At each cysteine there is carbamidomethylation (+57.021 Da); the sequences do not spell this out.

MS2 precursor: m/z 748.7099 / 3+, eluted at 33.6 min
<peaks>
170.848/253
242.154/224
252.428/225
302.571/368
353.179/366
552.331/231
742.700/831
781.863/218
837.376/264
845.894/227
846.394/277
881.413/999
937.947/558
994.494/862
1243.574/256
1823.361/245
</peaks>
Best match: QQLLAQQQAQRDFEEQQR (0.90)
Modified residues: none
Chemical formula: C93H150N32O33
Calculated mass: 2243.1043 Da
Backbone bonds with an ion: 5 of 17
Protein: Cytoskeleton assembly control protein Sla2 (ASPBRDRAFT_61705, A0A1L9V320)
Residues: 329-346
Organism: Aspergillus brasiliensis
Measured neutral mass: 2243.108 Da
Order not fixed by the main ion series: Q7-R18
Peak identities:
- b3-NH3, 353.18
- prec-H2O+++, 742.70
- y12++, 781.86
- y13-NH3++, 837.38
- y13++, 845.89
- y13++ M+1, 846.39
- y14++, 881.41
- y15++, 937.95
- y16++, 994.49

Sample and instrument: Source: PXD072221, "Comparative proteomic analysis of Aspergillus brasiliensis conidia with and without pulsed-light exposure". The sample material stems from Aspergillus brasiliensis CBS 101740. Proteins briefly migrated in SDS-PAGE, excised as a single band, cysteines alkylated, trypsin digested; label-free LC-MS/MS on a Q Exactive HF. The sample: strain: CBS 101740; material: conidia; treatment: pulsed light; dose: 1.24 J/cm2. Cleavage enzyme: trypsin. The measurements were made on Q Exactive HF.